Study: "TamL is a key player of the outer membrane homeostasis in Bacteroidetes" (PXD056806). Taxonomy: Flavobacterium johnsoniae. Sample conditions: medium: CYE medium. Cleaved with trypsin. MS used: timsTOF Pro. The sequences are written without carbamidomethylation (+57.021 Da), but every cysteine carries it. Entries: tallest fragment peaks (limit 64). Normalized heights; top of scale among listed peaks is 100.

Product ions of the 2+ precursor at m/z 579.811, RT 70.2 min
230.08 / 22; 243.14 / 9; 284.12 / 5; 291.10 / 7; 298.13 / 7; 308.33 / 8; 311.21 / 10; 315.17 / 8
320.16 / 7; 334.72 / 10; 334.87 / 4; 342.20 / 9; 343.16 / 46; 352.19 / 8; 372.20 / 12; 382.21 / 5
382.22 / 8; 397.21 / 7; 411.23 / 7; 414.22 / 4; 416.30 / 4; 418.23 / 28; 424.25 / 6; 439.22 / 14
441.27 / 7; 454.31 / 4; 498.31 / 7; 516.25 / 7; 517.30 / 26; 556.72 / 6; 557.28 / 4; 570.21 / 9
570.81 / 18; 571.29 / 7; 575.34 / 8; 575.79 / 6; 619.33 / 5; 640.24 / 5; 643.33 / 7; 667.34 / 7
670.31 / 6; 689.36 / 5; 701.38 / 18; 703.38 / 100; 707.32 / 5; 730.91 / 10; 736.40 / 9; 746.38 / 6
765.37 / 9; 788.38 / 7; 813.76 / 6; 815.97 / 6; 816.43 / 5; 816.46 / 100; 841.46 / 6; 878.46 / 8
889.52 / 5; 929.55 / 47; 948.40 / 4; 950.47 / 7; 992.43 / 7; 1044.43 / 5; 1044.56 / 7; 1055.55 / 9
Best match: NDILWVVGDK, probability 0.70; or NDIIWVVGDK, probability 0.25
I/L variants: identical fragment masses.
Fragment ions under the best match:
* 230.08 = b2
* 315.17 = a3
* 343.16 = b3
* 352.19 = y6^2+
* 418.23 = y4
* 439.22 = b4-NH3
* 498.31 = int(LWVV)
* 517.30 = y5
* 570.81 = precursor-H2O^2+
* 571.29 = precursor-NH3^2+
* 703.38 = y6
* 816.46 = y7
* 929.55 = y8
* 1044.56 = y9